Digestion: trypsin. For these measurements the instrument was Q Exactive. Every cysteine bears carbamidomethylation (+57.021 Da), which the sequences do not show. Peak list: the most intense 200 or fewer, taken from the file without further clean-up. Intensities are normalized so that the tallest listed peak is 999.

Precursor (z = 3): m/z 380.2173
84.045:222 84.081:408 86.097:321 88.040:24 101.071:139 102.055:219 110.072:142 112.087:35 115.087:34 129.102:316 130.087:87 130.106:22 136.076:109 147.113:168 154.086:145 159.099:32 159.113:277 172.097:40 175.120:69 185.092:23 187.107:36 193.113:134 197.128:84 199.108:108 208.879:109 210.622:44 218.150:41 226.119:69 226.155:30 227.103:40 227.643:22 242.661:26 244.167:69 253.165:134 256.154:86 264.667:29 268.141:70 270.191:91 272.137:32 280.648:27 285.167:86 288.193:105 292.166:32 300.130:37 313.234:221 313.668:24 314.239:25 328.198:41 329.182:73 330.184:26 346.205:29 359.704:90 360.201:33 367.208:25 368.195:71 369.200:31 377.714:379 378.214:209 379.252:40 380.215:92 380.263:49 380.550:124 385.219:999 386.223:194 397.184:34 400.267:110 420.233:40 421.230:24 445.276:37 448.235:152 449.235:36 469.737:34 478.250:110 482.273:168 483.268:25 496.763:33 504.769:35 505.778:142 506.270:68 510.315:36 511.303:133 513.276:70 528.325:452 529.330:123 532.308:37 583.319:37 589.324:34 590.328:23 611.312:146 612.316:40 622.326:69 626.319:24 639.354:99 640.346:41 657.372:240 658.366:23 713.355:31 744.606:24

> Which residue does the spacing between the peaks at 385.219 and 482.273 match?
A residue mass of 97.053, that of proline (P), matches the observed gap of 97.054.

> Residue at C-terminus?
Lysine, K.

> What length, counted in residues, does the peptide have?
The peptide is 9 residues long.

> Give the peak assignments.
385.219 b3, 528.325 y4, 84.081 imm(K-NH3), 377.714 y6++, 86.097 imm(L/I), 129.102 y1-H2O, 657.372 y5, 84.045 imm(E-H2O), 102.055 imm(E), 378.214 y6++ M+1, 386.223 b3 M+1, 482.273 b4, 147.113 y1, 448.235 b7++, 611.312 b5, 101.071 imm(Q), 193.113 b3++, 253.165 b2-NH3, 511.303 y4-NH3, 380.550 p+++ M+1, 529.330 y4 M+1, 400.267 y3, 199.108 internal PE-CO, 639.354 y5-H2O, 380.215 p+++, 270.191 b2, 130.087 y1-NH3, 285.167 internal QR, 256.154 y4-NH3++, 329.182 y5++, 368.195 b3-NH3, 513.276 y8++, 244.167 y2, 640.346 y5-NH3, 227.103 internal PE, 612.316 b5 M+1, 583.319 a5, 510.315 y4-H2O, 112.087 imm(R-NH3), 504.769 y8-NH3++, 496.763 b8++, 272.137 internal RD, 369.200 b3-NH3 M+1, 226.155 y2-H2O, 264.667 y4++, 367.208 b3-H2O, 88.040 imm(D), 130.106 y1-H2O M+1

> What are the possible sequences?
LRDPEQRPK, almost certain

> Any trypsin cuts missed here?
The peptide has 1, after R2.